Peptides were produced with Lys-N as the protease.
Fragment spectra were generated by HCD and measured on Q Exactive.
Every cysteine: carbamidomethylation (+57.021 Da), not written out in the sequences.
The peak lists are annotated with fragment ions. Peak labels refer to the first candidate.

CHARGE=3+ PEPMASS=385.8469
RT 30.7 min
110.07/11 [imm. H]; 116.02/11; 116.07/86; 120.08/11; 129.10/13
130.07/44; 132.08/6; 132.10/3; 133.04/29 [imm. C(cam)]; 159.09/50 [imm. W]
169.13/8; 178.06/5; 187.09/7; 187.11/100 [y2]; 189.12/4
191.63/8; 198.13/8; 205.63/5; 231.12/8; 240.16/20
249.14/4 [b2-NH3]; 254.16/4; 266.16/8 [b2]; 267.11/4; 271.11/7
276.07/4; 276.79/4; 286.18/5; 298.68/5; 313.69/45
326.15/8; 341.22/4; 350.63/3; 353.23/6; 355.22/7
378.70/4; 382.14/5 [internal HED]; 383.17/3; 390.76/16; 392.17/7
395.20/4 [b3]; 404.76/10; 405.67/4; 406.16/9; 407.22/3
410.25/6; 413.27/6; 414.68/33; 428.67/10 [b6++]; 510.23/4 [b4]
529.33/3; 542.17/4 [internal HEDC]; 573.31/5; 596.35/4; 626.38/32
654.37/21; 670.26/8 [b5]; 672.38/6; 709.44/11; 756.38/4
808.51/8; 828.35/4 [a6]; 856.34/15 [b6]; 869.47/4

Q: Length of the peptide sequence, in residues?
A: Residue count: 9.

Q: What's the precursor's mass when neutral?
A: It is 1154.519 Da, since (m/z − 1.00728) × 3 gives that value.

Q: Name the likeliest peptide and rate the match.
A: KHEDCWIPA - 99%